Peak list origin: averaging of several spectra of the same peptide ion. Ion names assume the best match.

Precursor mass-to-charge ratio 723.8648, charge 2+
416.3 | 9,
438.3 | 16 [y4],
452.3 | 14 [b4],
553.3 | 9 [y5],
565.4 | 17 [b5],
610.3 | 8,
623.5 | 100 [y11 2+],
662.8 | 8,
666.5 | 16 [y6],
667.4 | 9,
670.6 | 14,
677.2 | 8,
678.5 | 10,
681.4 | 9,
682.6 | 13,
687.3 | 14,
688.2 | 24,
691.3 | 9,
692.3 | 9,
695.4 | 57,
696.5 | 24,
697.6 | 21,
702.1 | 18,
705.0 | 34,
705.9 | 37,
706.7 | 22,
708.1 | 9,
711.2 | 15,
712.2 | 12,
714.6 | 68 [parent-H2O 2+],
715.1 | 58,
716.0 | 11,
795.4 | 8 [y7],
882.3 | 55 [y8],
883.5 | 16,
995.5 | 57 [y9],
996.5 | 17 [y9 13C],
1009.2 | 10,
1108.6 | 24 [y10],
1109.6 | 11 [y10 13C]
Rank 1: NSHLISEIDGFSK (very strong)
Monoisotopic mass: 1445.7151 Da
Intensity explained: 46%
Backbone bonds with an ion: 8 of 12
From protein: Vacuolar transporter chaperone complex subunit 2 (vtc2, O13718)
Location: 455-467
Stretches of unproven order: N1-S2, G10-K13

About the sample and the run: Derived from Schizosaccharomyces pombe. Fragmentation | CID. MS2 resolution: low (0.5 m/z tolerance).